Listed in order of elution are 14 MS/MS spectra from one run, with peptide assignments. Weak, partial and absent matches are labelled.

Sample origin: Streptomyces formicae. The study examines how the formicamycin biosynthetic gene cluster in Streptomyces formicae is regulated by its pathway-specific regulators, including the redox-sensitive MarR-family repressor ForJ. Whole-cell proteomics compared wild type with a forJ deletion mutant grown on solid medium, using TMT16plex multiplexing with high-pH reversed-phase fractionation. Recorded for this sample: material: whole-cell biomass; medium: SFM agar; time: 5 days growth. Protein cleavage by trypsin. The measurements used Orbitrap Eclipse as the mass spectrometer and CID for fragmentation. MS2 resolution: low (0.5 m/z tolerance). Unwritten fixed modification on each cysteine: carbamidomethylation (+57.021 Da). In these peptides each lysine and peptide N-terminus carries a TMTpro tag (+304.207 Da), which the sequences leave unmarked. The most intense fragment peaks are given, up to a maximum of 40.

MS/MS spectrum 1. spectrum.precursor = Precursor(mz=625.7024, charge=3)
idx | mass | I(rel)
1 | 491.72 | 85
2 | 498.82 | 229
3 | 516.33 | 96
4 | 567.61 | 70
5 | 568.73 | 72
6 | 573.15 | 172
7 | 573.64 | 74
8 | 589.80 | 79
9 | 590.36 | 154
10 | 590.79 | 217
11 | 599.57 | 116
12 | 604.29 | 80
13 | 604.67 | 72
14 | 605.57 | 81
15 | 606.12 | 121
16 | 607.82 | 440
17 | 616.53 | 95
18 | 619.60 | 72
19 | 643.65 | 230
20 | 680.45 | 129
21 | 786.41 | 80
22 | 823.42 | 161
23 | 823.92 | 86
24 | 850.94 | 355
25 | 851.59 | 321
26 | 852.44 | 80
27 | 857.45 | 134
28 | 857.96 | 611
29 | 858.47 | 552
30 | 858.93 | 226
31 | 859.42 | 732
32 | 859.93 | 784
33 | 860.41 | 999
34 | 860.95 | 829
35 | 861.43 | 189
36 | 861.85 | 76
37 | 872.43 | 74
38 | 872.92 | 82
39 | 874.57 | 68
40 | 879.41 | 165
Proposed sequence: SATKPHEIVER, 90%
Fragment annotation:
| m/z | ion |
|---|---|
| 498.82 | b4^2+ |
| 516.33 | y4 |
| 680.45 | b7^2+ |
| 786.41 | b9^2+ |
| 850.94 | b10^2+ |
| 879.41 | y7 |

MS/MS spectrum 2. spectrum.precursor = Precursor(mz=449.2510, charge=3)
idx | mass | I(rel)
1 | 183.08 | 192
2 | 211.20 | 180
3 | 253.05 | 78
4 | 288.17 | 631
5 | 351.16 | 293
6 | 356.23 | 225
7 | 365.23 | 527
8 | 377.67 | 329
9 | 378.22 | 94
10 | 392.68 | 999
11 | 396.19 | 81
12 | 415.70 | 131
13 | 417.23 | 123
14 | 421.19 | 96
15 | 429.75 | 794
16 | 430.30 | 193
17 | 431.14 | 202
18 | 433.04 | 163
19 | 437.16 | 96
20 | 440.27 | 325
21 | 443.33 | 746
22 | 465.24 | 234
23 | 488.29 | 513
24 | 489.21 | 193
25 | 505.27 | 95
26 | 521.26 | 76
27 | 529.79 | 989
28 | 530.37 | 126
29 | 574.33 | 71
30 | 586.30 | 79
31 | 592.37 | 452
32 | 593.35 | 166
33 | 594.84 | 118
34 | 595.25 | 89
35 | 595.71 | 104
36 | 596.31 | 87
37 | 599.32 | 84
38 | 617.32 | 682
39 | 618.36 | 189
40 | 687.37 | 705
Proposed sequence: LSSHEAELR, 99%
Fragment annotation:
| m/z | ion |
|---|---|
| 253.05 | b2^2+ |
| 288.17 | y2 |
| 356.23 | b4-H2O^2+ |
| 365.23 | b4^2+ |
| 377.67 | y6^2+ |
| 417.23 | y3 |
| 429.75 | b5^2+ |
| 443.33 | precursor-H2O^3+ |
| 488.29 | y4 |
| 489.21 | y4 isotope |
| 505.27 | b2 |
| 529.79 | b7^2+ |
| 574.33 | b3-H2O |
| 586.30 | b8^2+ |
| 592.37 | b3 |
| 593.35 | b3 isotope |
| 617.32 | y5 |
| 618.36 | y5 isotope |

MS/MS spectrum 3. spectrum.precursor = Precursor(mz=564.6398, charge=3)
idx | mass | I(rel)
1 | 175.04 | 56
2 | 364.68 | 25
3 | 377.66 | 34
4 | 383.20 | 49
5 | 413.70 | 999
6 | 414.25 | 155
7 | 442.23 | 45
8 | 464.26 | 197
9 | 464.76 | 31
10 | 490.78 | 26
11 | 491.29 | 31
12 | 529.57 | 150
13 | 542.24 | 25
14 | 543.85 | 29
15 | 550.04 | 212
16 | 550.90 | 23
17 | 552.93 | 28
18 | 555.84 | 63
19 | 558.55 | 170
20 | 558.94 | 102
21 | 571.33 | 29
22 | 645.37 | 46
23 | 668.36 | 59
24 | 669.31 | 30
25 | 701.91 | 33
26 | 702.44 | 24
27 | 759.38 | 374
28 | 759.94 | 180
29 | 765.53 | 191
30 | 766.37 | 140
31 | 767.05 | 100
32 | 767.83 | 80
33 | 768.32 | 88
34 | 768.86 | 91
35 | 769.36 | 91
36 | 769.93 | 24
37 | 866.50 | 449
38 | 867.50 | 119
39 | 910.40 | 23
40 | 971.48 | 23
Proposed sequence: RSYDTPPPALDR, 99%
Fragment annotation:
| m/z | ion |
|---|---|
| 175.04 | y1 |
| 383.20 | y7^2+ |
| 413.70 | b4^2+ |
| 464.26 | b5^2+ |
| 491.29 | y9^2+ |
| 558.55 | precursor-H2O^3+ |
| 571.33 | y5 |
| 645.37 | b9^2+ |
| 668.36 | y6 |
| 669.31 | y6 isotope |
| 701.91 | b10^2+ |
| 759.38 | b11^2+ |
| 765.53 | y7 |
| 866.50 | y8 |
| 867.50 | y8 isotope |
| 910.40 | b5-NH3 |

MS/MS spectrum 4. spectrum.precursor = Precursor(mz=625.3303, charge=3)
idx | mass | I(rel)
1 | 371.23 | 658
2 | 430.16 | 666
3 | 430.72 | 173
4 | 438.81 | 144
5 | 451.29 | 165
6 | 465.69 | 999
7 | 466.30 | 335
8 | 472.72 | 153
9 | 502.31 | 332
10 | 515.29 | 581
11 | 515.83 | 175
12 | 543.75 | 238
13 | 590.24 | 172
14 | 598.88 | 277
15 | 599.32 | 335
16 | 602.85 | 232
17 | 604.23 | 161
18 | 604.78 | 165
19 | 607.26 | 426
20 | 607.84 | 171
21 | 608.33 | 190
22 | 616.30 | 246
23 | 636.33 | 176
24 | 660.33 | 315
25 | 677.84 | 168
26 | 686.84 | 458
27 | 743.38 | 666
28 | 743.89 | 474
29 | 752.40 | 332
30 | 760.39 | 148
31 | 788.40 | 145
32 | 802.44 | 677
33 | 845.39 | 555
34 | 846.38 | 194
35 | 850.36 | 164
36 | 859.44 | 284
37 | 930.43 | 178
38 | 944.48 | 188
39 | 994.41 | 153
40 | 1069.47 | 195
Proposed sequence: EDPNVAVGQGTMPVR, 99%
Fragment annotation:
| m/z | ion |
|---|---|
| 371.23 | y3 |
| 472.72 | y9^2+ |
| 502.31 | y4 |
| 515.29 | b7^2+ |
| 543.75 | b8^2+ |
| 598.88 | b9-H2O^2+ |
| 607.84 | b9^2+ |
| 636.33 | b10^2+ |
| 660.33 | y6 |
| 677.84 | b11-H2O^2+ |
| 686.84 | b11^2+ |
| 743.38 | b12-H2O^2+ or b4-NH3 |
| 752.40 | b12^2+ |
| 760.39 | b4 |
| 788.40 | y7 |
| 845.39 | y8 |
| 846.38 | y8 isotope |
| 850.36 | b14^2+ |
| 859.44 | b5 |
| 930.43 | b6 |
| 944.48 | y9 |

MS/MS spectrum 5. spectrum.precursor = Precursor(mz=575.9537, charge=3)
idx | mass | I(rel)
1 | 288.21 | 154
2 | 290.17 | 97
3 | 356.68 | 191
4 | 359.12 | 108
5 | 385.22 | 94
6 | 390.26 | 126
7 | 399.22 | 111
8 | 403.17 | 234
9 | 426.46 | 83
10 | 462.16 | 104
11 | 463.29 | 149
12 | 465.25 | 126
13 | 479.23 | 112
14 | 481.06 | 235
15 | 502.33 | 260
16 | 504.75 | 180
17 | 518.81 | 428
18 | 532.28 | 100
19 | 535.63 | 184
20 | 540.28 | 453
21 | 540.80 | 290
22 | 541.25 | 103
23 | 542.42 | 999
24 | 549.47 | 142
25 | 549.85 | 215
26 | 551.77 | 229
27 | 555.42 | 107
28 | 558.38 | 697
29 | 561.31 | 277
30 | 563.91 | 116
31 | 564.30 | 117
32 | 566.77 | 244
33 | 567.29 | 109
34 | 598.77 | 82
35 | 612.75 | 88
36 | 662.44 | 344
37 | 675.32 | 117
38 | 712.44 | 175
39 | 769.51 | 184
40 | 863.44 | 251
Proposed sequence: M[+15.9949]ETDCGPIVLDR, 90%
Fragment annotation:
| m/z | ion |
|---|---|
| 290.17 | y2 |
| 356.68 | y6^2+ |
| 385.22 | y7^2+ or y3-H2O |
| 403.17 | y3 |
| 465.25 | y8^2+ |
| 502.33 | y4 |
| 612.75 | b8^2+ |
| 662.44 | b9^2+ |
| 712.44 | y6 |
| 769.51 | y7 |

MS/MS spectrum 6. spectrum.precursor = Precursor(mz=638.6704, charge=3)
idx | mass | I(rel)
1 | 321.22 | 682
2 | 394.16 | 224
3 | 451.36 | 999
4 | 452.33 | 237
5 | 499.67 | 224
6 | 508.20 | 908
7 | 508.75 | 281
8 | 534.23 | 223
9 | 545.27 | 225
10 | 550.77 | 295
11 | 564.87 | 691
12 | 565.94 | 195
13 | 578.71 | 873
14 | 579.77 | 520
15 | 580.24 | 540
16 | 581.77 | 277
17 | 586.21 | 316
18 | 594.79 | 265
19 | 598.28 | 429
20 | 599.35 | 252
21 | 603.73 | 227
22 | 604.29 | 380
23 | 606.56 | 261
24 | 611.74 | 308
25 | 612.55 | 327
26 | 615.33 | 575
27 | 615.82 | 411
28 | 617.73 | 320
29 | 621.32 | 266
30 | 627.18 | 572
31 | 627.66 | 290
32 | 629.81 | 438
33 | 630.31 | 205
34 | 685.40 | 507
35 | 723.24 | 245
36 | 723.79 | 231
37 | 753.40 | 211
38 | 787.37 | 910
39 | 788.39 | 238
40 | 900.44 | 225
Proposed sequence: AFTEYGQGASM[+15.9949]K, 90%
Fragment annotation:
| m/z | ion |
|---|---|
| 451.36 | y1 |
| 452.33 | y1 isotope |
| 499.67 | y7^2+ |
| 580.24 | b8^2+ or y2-H2O |
| 581.77 | y8^2+ |
| 598.28 | y2 |
| 606.56 | b9-H2O^2+ or b3-H2O |
| 615.33 | b9^2+ |
| 685.40 | y3 |
| 753.40 | b4 |

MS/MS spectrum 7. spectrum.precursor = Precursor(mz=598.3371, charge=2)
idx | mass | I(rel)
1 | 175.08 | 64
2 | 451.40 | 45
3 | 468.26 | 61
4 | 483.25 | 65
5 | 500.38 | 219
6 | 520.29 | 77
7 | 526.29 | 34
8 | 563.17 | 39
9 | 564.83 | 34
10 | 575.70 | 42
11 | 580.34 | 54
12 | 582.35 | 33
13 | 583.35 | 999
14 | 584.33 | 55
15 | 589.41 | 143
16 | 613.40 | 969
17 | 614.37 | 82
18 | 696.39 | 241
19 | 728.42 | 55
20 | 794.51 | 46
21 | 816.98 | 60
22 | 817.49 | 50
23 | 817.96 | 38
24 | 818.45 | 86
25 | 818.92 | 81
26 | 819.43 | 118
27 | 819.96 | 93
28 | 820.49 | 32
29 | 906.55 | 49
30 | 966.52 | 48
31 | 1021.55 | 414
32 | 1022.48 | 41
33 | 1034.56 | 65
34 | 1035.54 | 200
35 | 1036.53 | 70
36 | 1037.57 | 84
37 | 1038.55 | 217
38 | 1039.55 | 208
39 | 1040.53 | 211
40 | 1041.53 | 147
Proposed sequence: YDIPLDR, 99%
Fragment annotation:
| m/z | ion |
|---|---|
| 175.08 | y1 |
| 468.26 | b1 |
| 483.25 | y4-NH3 |
| 500.38 | y4 |
| 583.35 | b2 |
| 584.33 | b2 isotope |
| 589.41 | precursor-H2O^2+ |
| 613.40 | y5 |
| 614.37 | y5 isotope |
| 696.39 | b3 |
| 728.42 | y6 |
| 906.55 | b5 |
| 1021.55 | b6 |
| 1022.48 | b6 isotope |

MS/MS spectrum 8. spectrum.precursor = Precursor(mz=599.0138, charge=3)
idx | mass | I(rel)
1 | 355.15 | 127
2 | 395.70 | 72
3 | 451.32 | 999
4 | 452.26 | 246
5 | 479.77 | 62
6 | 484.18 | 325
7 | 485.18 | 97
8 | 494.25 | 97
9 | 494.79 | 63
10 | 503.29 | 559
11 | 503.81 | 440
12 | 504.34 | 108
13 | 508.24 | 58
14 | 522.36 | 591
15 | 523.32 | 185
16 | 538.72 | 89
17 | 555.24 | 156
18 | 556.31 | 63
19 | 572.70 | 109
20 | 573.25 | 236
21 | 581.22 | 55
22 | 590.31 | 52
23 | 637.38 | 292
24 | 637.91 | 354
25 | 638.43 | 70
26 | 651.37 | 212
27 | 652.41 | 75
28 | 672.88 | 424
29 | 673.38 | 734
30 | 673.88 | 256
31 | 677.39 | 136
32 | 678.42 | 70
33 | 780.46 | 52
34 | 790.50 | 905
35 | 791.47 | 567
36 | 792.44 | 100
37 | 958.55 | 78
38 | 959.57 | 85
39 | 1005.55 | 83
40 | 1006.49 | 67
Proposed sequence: LCVLPAGEEAK, 99%
Fragment annotation:
| m/z | ion |
|---|---|
| 395.70 | b4^2+ |
| 451.32 | y1 |
| 452.26 | y1 isotope |
| 479.77 | b6^2+ |
| 494.25 | y7-H2O^2+ |
| 503.29 | y7^2+ |
| 508.24 | b7^2+ |
| 522.36 | y2 |
| 523.32 | y2 isotope |
| 573.25 | b8^2+ |
| 637.38 | b9^2+ |
| 651.37 | y3 |
| 652.41 | y3 isotope |
| 672.88 | b10^2+ |
| 677.39 | b3 |
| 678.42 | b3 isotope |
| 780.46 | y4 |
| 790.50 | b4 |
| 791.47 | b4 isotope |
| 958.55 | b6 |
| 1005.55 | y7 |
| 1006.49 | y7 isotope |

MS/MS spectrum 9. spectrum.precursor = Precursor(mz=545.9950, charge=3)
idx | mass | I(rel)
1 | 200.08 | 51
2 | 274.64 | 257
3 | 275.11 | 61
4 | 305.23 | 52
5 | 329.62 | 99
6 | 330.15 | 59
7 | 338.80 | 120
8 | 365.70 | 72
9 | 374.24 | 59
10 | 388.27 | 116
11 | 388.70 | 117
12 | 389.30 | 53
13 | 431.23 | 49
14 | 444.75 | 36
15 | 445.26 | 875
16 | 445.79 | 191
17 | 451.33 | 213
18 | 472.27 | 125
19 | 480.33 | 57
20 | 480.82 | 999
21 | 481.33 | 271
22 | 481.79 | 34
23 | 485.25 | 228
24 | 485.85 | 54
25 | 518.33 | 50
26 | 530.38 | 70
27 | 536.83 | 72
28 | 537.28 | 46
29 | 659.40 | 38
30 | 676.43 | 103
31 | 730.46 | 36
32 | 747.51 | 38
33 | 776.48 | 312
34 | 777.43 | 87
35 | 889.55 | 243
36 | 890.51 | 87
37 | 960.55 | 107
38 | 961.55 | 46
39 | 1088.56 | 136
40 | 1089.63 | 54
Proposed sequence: GIDWIAQPK, 99%
Fragment annotation:
| m/z | ion |
|---|---|
| 274.64 | y2^2+ |
| 338.80 | y3^2+ |
| 374.24 | y4^2+ |
| 388.70 | b4^2+ |
| 445.26 | b5^2+ |
| 451.33 | y1 |
| 472.27 | b6-H2O^2+ or b6-NH3^2+ |
| 480.82 | b6^2+ |
| 530.38 | y2-H2O |
| 659.40 | y3-NH3 |
| 676.43 | y3 |
| 730.46 | y4-NH3 |
| 747.51 | y4 |
| 776.48 | b4 |
| 777.43 | b4 isotope |
| 889.55 | b5 |
| 890.51 | b5 isotope |
| 960.55 | b6 |
| 961.55 | b6 isotope |
| 1088.56 | b7 |
| 1089.63 | b7 isotope |

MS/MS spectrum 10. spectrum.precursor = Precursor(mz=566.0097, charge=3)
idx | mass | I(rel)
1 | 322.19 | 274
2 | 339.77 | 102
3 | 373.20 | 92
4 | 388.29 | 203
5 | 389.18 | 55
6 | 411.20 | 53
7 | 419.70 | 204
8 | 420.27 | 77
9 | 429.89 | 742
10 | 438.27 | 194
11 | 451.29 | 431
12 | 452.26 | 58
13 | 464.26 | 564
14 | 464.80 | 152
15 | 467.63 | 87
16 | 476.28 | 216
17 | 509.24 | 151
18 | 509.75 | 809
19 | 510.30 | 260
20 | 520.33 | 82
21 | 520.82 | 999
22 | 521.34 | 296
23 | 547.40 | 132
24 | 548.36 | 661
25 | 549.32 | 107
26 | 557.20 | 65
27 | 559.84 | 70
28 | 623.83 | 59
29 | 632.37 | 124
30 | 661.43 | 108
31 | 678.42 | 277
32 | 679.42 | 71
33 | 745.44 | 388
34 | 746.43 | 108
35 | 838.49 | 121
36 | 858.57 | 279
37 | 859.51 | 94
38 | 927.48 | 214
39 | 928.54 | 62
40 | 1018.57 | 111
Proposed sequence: MPVILCINK, 99%
Fragment annotation:
| m/z | ion |
|---|---|
| 339.77 | y3^2+ |
| 373.20 | b4^2+ |
| 419.70 | y4^2+ |
| 429.89 | b5^2+ |
| 451.29 | y1 |
| 452.26 | y1 isotope |
| 476.28 | y5^2+ |
| 509.75 | b6^2+ |
| 547.40 | y2-H2O |
| 548.36 | y2-NH3 |
| 549.32 | y2-NH3 isotope |
| 557.20 | b7-H2O^2+ |
| 623.83 | b8^2+ |
| 632.37 | b3 |
| 661.43 | y3-NH3 |
| 678.42 | y3 |
| 679.42 | y3 isotope |
| 745.44 | b4 |
| 746.43 | b4 isotope |
| 838.49 | y4 |
| 858.57 | b5 |
| 859.51 | b5 isotope |
| 1018.57 | b6 |

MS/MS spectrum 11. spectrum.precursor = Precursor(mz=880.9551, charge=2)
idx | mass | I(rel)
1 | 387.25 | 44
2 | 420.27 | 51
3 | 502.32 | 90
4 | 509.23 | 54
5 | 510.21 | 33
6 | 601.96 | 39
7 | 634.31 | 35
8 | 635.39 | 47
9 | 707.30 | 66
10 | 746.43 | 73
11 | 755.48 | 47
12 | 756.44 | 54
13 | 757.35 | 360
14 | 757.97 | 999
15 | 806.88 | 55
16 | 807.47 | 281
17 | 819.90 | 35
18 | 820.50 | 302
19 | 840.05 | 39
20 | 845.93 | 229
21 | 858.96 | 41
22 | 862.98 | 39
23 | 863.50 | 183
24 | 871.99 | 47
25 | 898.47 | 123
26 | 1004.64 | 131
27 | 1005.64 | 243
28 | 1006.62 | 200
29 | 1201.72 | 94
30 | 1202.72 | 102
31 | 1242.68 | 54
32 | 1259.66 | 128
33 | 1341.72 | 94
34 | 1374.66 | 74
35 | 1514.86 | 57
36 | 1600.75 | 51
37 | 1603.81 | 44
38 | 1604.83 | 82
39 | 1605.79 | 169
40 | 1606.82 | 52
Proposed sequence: DVTYDFVDDVIR, 90%
Fragment annotation:
| m/z | ion |
|---|---|
| 387.25 | y3 |
| 420.27 | b1 |
| 502.32 | y4 |
| 755.48 | a4 |
| 863.50 | y7 |
| 871.99 | precursor-H2O^2+ |
| 898.47 | b5 |
| 1242.68 | y10 |
| 1259.66 | b8 |
| 1341.72 | y11 |
| 1374.66 | b9 |

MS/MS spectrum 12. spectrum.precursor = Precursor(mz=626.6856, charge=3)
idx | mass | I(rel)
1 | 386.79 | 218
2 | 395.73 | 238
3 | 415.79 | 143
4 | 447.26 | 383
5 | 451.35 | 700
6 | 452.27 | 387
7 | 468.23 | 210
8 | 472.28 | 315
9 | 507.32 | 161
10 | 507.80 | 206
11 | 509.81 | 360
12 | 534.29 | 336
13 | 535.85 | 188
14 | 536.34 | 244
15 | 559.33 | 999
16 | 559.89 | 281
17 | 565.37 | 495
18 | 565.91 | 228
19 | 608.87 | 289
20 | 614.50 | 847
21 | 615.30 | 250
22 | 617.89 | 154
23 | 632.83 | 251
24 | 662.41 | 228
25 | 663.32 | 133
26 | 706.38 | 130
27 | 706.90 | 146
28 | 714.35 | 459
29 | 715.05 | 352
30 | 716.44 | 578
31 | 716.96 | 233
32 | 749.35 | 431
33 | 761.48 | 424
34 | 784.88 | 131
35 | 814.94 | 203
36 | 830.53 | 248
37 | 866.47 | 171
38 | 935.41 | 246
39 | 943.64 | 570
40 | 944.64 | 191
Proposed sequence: LLLDALWSQSGSAGR, 99%
Fragment annotation:
| m/z | ion |
|---|---|
| 447.26 | y5 |
| 468.23 | y9^2+ |
| 534.29 | y6 |
| 565.37 | b7^2+ |
| 608.87 | b8^2+ or y12-H2O^2+ |
| 617.89 | y12^2+ |
| 662.41 | y7 |
| 716.44 | b10^2+ |
| 749.35 | y8 |
| 814.94 | b13-H2O^2+ |
| 830.53 | b5 |
| 935.41 | y9 |
| 943.64 | b6 |
| 944.64 | b6 isotope |

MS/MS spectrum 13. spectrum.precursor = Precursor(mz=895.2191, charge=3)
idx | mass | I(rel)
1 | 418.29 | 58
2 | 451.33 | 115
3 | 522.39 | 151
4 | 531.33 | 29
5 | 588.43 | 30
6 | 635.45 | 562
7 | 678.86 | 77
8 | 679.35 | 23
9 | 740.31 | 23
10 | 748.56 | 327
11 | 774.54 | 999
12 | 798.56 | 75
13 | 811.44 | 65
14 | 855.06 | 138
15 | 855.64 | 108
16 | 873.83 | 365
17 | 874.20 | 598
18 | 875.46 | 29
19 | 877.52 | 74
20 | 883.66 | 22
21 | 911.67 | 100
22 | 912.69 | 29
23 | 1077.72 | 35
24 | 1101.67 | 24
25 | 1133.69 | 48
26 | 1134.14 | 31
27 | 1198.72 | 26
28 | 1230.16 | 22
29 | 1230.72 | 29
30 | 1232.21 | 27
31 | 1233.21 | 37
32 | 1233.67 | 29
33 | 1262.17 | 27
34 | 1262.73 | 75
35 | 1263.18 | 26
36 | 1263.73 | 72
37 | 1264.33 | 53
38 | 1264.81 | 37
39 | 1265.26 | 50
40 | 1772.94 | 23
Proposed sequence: LLGPLIPGM[+15.9949]DIKPLIAELR, 90%
Fragment annotation:
| m/z | ion |
|---|---|
| 418.29 | b1 |
| 531.33 | b2 |
| 588.43 | b3 |
| 678.86 | y9^2+ |
| 798.56 | b5 |
| 811.44 | y7 |
| 883.66 | a6 |
| 911.67 | b6 |
| 912.69 | b6 isotope |
| 1133.69 | y18^2+ |
| 1198.72 | b17^2+ |
| 1772.94 | y13 |

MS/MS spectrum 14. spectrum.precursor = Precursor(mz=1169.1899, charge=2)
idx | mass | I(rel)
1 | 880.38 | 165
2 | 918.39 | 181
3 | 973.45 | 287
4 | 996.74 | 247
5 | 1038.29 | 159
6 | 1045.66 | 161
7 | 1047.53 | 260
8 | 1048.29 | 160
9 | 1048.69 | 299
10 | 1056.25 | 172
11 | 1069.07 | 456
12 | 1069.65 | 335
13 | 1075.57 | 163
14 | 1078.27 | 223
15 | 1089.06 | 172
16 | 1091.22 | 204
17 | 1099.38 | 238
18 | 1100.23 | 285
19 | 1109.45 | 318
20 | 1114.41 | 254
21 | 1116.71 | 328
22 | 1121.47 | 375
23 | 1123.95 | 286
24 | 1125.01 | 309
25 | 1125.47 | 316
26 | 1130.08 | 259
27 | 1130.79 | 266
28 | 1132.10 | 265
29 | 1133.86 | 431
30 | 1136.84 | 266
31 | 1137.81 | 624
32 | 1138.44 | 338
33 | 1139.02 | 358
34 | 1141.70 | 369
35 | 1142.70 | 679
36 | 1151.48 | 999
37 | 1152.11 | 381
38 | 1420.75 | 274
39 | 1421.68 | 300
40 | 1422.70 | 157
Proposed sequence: GLEIVDLACGITVQLK, 60%
Fragment annotation:
| m/z | ion |
|---|---|
| 1045.66 | y7-NH3 |